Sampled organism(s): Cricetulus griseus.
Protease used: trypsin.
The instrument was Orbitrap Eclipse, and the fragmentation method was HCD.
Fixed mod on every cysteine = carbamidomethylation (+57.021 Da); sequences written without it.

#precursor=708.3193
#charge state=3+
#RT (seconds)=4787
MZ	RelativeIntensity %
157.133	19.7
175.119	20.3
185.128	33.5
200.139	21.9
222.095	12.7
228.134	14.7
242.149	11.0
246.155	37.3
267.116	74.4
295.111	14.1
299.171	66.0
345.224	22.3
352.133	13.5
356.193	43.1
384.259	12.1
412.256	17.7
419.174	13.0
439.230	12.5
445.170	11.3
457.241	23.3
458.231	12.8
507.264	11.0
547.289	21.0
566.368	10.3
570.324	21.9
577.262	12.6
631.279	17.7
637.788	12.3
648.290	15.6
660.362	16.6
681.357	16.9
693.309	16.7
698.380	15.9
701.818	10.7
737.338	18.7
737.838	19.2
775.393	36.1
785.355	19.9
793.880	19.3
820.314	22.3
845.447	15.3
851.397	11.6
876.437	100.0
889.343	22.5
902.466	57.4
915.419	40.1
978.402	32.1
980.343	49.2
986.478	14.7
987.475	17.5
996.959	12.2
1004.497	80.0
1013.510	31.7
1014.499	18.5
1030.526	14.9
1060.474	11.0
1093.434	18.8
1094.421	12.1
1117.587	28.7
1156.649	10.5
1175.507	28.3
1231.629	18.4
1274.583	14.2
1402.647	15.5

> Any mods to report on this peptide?
No, there is none to report.

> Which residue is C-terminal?
L/I = leucine or isoleucine.

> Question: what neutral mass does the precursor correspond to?
Take the m/z, subtract 1.00728, multiply what remains by 3, and you get 2121.936 Da.

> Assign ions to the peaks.
299.171 -> internal LQG, 902.466 -> y8+, 980.343 -> b8+, 356.193 -> y3+, 1013.510 -> y9-NH3+, 457.241 -> y4+, 820.314 -> b7+, 570.324 -> y5+, 1093.434 -> b9+, 681.357 -> y6-NH3+, 698.380 -> y6+, 845.447 -> y7+, 1030.526 -> y9+, 458.231 -> b4+, 439.230 -> y4-H2O+, 507.264 -> y9-NH3++

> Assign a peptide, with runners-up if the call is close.
  KEAESCDCLQGFQLTHSL | 99%

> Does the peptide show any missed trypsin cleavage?
n = 1; after K1.

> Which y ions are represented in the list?
y3, y4, y5, y6, y7, y8 and y9.